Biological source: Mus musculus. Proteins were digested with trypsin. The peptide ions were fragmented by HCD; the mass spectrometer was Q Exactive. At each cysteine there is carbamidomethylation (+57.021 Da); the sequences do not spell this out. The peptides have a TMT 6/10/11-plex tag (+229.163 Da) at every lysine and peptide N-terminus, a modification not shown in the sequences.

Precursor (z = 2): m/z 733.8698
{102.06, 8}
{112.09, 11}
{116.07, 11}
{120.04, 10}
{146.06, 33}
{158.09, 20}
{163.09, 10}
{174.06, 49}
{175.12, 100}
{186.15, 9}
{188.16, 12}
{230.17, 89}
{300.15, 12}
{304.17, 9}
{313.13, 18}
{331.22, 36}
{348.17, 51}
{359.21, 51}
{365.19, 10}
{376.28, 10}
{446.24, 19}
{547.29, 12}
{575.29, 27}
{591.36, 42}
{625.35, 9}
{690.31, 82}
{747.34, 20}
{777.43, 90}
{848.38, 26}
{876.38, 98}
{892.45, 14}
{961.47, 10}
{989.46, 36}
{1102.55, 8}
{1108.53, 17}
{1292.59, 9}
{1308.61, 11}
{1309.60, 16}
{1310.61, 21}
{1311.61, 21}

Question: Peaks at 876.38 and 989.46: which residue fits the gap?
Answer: The difference is 113.08, which corresponds to leucine or isoleucine (L/I), residue mass 113.08.

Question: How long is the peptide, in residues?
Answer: A total of 10 residues.

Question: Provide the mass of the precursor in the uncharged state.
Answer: 1465.725 Da; that is (m/z − 1.00728) times 2.

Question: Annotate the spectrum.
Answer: 175.12 = y1 +R; 365.19 = y2 +W[Trp->Kynurenin]; 591.36 = y4 +LL; 777.43 = y6 +GE; 892.45 = y7 +D; 1108.53 = y9 +SE; 359.21 = b1 +E; 446.24 = b2 +S; 575.29 = b3 +E; 690.31 = b4 +D; 747.34 = b5 +G; 876.38 = b6 +E; 989.46 = b7 +L; 1102.55 = b8 +L; 158.09 = y1-NH3; 348.17 = y2-NH3; 331.22 = a1; 547.29 = a3; 848.38 = a6; 961.47 = a7; 300.15 = int GEL; 304.17 = int LW[Trp->Kynurenin]; 102.06 = immonium E; 112.09 = immonium R-NH3; 230.17 = intact tag

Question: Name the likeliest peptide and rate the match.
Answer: ESEDGELLW[Trp->Kynurenin]R - 90%